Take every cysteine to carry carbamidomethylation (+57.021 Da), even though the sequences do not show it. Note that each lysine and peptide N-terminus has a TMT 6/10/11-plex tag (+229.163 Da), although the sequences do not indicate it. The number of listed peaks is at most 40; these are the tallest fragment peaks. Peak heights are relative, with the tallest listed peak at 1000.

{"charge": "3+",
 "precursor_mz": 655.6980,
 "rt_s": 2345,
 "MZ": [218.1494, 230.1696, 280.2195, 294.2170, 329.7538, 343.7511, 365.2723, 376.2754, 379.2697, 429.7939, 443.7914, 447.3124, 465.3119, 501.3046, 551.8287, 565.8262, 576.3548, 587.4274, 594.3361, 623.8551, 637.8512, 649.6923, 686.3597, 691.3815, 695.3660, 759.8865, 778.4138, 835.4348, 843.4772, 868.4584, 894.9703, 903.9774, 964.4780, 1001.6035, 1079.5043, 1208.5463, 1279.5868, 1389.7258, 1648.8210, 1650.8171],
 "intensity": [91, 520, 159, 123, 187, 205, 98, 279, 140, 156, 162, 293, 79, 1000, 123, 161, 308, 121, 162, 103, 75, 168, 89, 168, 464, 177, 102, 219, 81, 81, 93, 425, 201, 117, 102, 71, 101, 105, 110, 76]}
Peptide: KVAEDEGSDEAK
Assignment confidence: 99%
Elemental formula: C75[13C]12H144N17[15N]3O30
Theoretical neutral mass: 1964.0671 Da
Explained intensity: 75%
Cleavages seen: 11 of 11
Taxon: Drosophila melanogaster
Residues the ladder does not order: none
Peak assignments: intact tag 230.1696, b1 2+ 294.2170, b2 2+ 343.7511, y1 376.2754, b3 2+ 379.2697, b4 2+ 443.7914, y2 447.3124, b5 2+ 501.3046, b6 2+ 565.8262, y3 576.3548, b1 587.4274, b7 2+ 594.3361, b8 2+ 637.8512, p-H2O 3+ 649.6923, b9-H2O 2+ 686.3597, y4 691.3815, b9 2+ 695.3660, b10 2+ 759.8865, y5 778.4138, y6 835.4348, y7 964.4780, b5 1001.6035, y8 1079.5043, y9 1208.5463, y10 1279.5868, b9 1389.7258

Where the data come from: Origin (species): Drosophila melanogaster. Sample details: material: embryos; time: 18-24 h after egg laying; extract: anti-HA immunoprecipitation; mixed conditions: BRWD3-HA IP and Oregon-R control IP, 3 replicates each. Enzyme used for proteolysis: trypsin. Spectra from Orbitrap Fusion, fragmentation method HCD.